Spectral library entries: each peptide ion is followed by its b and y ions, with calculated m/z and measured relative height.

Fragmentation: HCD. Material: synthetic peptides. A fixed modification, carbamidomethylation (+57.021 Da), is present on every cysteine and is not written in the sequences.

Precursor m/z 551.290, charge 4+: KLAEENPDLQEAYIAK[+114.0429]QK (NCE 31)
1064.573 Th / 100 = y8
1010.515 Th / 60 = b9
935.531 Th / 110 = y7
897.431 Th / 130 = b8
864.494 Th / 280 = y6
759.402 Th / 260 = y12^2+
701.430 Th / 460 = y5
685.352 Th / 400 = b6
669.830 Th / 50 = b12^2+
653.362 Th / 40 = y10^2+
634.312 Th / 70 = b11^2+
588.346 Th / 999 = y4
571.309 Th / 290 = b5
569.791 Th / 30 = b10^2+
517.309 Th / 360 = y3
505.761 Th / 60 = b9^2+
449.219 Th / 40 = b8^2+
442.266 Th / 80 = b4
351.219 Th / 90 = y5^2+
313.223 Th / 60 = b3
294.677 Th / 30 = y4^2+
275.171 Th / 100 = y2
242.186 Th / 40 = b2
147.113 Th / 120 = y1

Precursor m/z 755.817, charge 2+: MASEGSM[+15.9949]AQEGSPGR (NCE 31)
1379.586 Th / 50 = y14
1308.548 Th / 200 = y13
1221.516 Th / 140 = y12
1092.474 Th / 619 = y11
1035.452 Th / 220 = y10
948.420 Th / 260 = y9
909.344 Th / 30 = b9
801.385 Th / 749 = y8
781.286 Th / 30 = b8
730.348 Th / 529 = y7
710.248 Th / 20 = b7
654.778 Th / 80 = y13^2+
611.262 Th / 30 = y12^2+
602.289 Th / 599 = y6
563.213 Th / 40 = b6
546.741 Th / 40 = y11^2+
518.230 Th / 20 = y10^2+
476.181 Th / 40 = b5
474.714 Th / 50 = y9^2+
473.247 Th / 729 = y5
419.159 Th / 50 = b4
416.225 Th / 220 = y4
329.193 Th / 999 = y3
290.117 Th / 230 = b3
232.140 Th / 80 = y2
203.085 Th / 390 = b2
175.119 Th / 120 = y1

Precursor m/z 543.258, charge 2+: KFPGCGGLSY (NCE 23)
957.413 Th / 20 = y9
904.435 Th / 799 = b9
817.403 Th / 929 = b8
810.345 Th / 999 = y8
713.292 Th / 60 = y7
704.318 Th / 120 = b7
656.271 Th / 30 = y6
647.297 Th / 30 = b6
590.276 Th / 70 = b5
496.240 Th / 70 = y5
452.721 Th / 300 = b9^2+
439.219 Th / 30 = y4
409.205 Th / 60 = b8^2+
382.197 Th / 30 = y3
373.223 Th / 30 = b3
352.663 Th / 30 = b7^2+
276.171 Th / 519 = b2
269.113 Th / 879 = y2
182.081 Th / 709 = y1

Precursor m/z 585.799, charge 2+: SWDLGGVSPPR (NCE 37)
897.479 Th / 739 = y9
782.452 Th / 480 = y8
669.368 Th / 999 = y7
612.346 Th / 250 = y6
555.325 Th / 80 = y5
456.257 Th / 290 = y4
389.146 Th / 490 = b3
369.224 Th / 250 = y3
274.119 Th / 440 = b2
272.172 Th / 30 = y2
175.119 Th / 60 = y1

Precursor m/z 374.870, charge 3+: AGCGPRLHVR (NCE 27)
526.283 Th / 999 = y9^2+
524.330 Th / 10 = y4
497.772 Th / 440 = y8^2+
417.756 Th / 340 = y7^2+
411.246 Th / 20 = y3
389.246 Th / 60 = y6^2+
289.096 Th / 10 = b3
274.187 Th / 20 = y2
175.119 Th / 80 = y1
129.066 Th / 70 = b2

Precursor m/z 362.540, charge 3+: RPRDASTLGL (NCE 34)
784.406 Th / 55 = b7
683.358 Th / 27 = b6
596.326 Th / 27 = b5
525.289 Th / 14 = b4
477.759 Th / 301 = b9^2+
449.249 Th / 219 = b8^2+
392.707 Th / 821 = b7^2+
342.183 Th / 301 = b6^2+
298.667 Th / 82 = b5^2+
263.148 Th / 766 = b4^2+
254.161 Th / 41 = b2
205.635 Th / 55 = b3^2+
189.123 Th / 575 = y2
132.102 Th / 999 = y1